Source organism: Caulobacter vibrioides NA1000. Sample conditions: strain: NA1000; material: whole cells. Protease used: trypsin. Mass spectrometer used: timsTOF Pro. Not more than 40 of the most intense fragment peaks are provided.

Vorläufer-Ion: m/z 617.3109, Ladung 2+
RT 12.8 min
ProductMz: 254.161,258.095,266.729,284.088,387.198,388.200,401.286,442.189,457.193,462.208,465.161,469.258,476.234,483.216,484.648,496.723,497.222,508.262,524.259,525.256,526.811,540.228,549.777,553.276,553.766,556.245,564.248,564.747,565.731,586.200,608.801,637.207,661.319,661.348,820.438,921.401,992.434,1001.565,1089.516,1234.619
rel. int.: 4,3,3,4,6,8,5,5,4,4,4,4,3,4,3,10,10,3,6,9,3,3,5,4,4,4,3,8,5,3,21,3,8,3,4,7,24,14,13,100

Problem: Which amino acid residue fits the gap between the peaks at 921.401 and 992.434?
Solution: For a gap of 71.033, the match is alanine (A), with residue mass 71.037.

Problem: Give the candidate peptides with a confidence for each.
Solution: KLAMEHHPDR
Match probability: 0.99
Alternative assignments: none

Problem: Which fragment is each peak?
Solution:
mz,ion
387.198,y3
496.723,y8^2+
497.222,y8^2+ iso1
524.259,y4
608.801,precursor-NH3^2+
661.319,y5
921.401,y7
992.434,y8

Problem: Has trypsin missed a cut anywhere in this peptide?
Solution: Yes, 1: after K1.

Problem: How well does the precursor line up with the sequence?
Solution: The theoretical m/z is 617.3115, which gives an error of -1.0 ppm.

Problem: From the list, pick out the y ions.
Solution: y3, y4, y5, y7 and y8.

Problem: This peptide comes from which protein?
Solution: Chaperone protein DnaJ (dnaJ, P22305), residues 25 to 34.